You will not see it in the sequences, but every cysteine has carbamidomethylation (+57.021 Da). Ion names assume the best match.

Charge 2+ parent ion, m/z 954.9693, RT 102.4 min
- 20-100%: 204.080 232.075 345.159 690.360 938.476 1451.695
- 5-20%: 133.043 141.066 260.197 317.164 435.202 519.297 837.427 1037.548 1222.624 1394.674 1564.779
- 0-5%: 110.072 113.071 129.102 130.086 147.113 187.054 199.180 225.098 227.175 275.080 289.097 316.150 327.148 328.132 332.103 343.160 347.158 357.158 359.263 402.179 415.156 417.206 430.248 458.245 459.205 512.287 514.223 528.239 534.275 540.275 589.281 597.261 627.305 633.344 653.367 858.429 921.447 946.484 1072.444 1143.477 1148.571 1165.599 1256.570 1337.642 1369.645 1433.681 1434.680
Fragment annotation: {"y1 +K": 147.113, "y2 +L": 260.197, "y3 +V": 359.263, "y4 +C": 519.297, "y5 +N": 633.344, "y6 +G": 690.360, "y7 +F": 837.427, "y8 +T": 938.476, "y9 +V": 1037.548, "y10 +Q": 1165.599, "y11 +G": 1222.624, "y12 +D": 1337.642, "y13 +G": 1394.674, "y14 +G": 1451.695, "y15 +I": 1564.779, "b2 +CA": 232.075, "b3 +I": 345.159, "b4 +I": 458.245, "y1-H2O": 129.102, "y1-NH3": 130.086, "y8-NH3": 921.447, "y10-NH3": 1148.571, "y14-H2O": 1433.681, "y14-NH3": 1434.680, "b3-H2O": 327.148, "a1": 133.043, "a2": 204.080, "a3": 317.164, "a4": 430.248, "int. II-CO": 199.180, "int. II": 227.175, "int. NC": 275.080, "int. GNC": 332.103, "int. IGGD": 343.160}
ID: CAIIGGDGQVTFGNCVLK
ID confidence: 0.99
Error: +0.4 ppm
Share of listed intensity explained: 84%
Source protein: ATP-dependent protease subunit HslV (hslV, A0AAI8MLQ4)
Protein's organism: Helicobacter cinaedi
Measured neutral mass: 1907.924 Da
Order not shown by the fragments: C1-A2

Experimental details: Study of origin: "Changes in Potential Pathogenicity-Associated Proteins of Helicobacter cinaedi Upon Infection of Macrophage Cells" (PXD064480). The sample was sourced from Helicobacter cinaedi CCUG 18818 = ATCC BAA-847. Sample details: strain: ATCC BAA-847. Digestion of the proteins employed trypsin. Instrument used: Q Exactive HF.